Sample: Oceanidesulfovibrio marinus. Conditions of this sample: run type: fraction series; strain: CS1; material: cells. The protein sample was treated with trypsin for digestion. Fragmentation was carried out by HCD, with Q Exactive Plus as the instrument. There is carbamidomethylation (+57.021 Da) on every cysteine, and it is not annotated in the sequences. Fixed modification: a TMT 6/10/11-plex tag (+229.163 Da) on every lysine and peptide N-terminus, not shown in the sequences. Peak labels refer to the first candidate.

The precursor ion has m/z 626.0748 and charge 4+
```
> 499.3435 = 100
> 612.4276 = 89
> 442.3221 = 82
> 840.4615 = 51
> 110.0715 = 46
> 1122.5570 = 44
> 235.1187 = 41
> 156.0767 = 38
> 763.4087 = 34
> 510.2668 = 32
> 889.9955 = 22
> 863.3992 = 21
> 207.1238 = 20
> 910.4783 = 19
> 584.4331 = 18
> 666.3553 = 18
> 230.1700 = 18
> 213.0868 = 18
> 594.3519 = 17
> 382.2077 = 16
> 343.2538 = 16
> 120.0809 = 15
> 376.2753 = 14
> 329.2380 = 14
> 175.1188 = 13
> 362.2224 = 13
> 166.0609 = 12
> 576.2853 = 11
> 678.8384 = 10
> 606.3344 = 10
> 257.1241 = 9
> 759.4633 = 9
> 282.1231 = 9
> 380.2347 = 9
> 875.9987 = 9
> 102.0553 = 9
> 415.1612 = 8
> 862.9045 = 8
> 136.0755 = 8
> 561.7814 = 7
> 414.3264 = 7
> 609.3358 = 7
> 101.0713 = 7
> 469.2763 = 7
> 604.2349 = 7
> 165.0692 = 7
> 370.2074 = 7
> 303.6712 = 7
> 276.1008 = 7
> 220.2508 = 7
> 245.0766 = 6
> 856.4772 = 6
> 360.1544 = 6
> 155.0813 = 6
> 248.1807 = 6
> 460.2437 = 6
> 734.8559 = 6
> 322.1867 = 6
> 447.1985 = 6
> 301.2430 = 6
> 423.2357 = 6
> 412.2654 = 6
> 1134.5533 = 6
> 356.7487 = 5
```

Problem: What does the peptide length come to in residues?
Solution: The peptide has 20 residues.

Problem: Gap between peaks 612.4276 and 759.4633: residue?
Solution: A difference of 147.0357 is observed; it matches methionine (M) with oxidation, residue mass 147.0354.

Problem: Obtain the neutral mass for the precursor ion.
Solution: 2500.270 Da, where the mass equals 4 times (m/z − 1.00728).

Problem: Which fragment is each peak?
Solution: {"y(1) +R": 175.1188, "y(2) +F": 322.1867, "y(3) +T": 423.2357, "y(4) +S": 510.2668, "y(5) +V": 609.3358, "y(6) +G": 666.3553, "y(7) +P": 763.4087, "y(7)++": 382.2077, "y(8) +F": 910.4783, "y(10) +PD": 1122.5570, "y(10)++": 561.7814, "y(12)++ +PH": 678.8384, "b(1) +V": 329.2380, "b(2) +L": 442.3221, "b(3) +G": 499.3435, "b(4) +I": 612.4276, "b(5) +M(+15.99)": 759.4633, "y(15)-H2O++": 862.9045, "y(15)-NH3++": 863.3992, "a(1)": 301.2430, "a(2)": 414.3264, "a(4)": 584.4331, "int. PG": 155.0813, "int. PH-CO": 207.1238, "int. PD": 213.0868, "int. PH": 235.1187, "int. M(+15.99)Q": 276.1008, "int. PDF": 360.1544, "int. PHPD": 447.1985, "imm. Q": 101.0713, "imm. E": 102.0553, "imm. H": 110.0715, "imm. F": 120.0809, "cleaved tag": 230.1700}

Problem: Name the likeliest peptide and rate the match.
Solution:
#1 VLGIM(+15.99)QEEPHPDFPGVSTFR (prob. 0.99)